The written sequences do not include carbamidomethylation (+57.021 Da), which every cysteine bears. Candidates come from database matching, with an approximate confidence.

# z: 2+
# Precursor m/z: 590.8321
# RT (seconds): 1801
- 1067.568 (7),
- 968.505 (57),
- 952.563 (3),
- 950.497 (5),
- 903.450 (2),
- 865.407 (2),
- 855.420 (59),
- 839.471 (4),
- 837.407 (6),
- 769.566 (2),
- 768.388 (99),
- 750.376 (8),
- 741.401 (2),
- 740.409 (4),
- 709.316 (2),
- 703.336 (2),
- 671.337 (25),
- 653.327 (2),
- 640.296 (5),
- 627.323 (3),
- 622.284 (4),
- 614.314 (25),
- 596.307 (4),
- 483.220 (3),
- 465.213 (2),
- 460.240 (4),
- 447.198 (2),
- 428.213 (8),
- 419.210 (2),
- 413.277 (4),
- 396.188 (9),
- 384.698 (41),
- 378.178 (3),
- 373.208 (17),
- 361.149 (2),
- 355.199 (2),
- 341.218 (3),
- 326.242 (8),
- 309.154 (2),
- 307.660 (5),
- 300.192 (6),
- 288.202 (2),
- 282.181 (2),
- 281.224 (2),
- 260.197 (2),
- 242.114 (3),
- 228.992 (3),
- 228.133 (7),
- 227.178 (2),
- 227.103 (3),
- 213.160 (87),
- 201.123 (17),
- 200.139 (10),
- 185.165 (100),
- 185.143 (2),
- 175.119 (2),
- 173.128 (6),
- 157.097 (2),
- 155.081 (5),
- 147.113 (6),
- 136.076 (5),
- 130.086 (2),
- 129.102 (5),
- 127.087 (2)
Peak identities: 127.087 is int. PG-CO, 129.102 is y1-H2O, 130.086 is y1-NH3, 147.113 is y1, 155.081 is int. PG, 173.128 is int. IS-CO, 185.165 is a2, 201.123 is int. IS, 213.160 is b2, 227.103 is int. PE, 242.114 is int. SPG, 282.181 is int. VIS-H2O, 300.192 is int. VIS, 307.660 is y6++, 309.154 is int. PGPG, 326.242 is b3, 355.199 is y3-H2O, 373.208 is y3, 384.698 is y8++, 396.188 is int. PGPGS, 413.277 is b4, 419.210 is y9-H2O++, 428.213 is y9++, 460.240 is y4, 596.307 is y6-H2O, 614.314 is y6, 653.327 is y7-H2O, 671.337 is y7, 750.376 is y8-H2O, 768.388 is y8, 837.407 is y9-H2O, 855.420 is y9, 950.497 is y10-H2O, 968.505 is y10, 1067.568 is y11
Likeliest peptide: IVISPGPGSPEK (99%)
Modifications: none | Calculated monoisotopic mass: 1179.6499 Da | Precursor error: -0.2 ppm | Bond coverage: 9 of 11 | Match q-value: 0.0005 | Observed mass: 1179.650 Da | Order taken from the database: P7-G8, P10-E11

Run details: Sample conditions: organism: Metallosphaera javensis and Candidatus Micrarchaeota ARM-1; material: whole cells; treatment: co-culture with symbiont ARM-1. The proteins underwent trypsin digestion. Instrument = Orbitrap Exploris 480; fragmentation = HCD.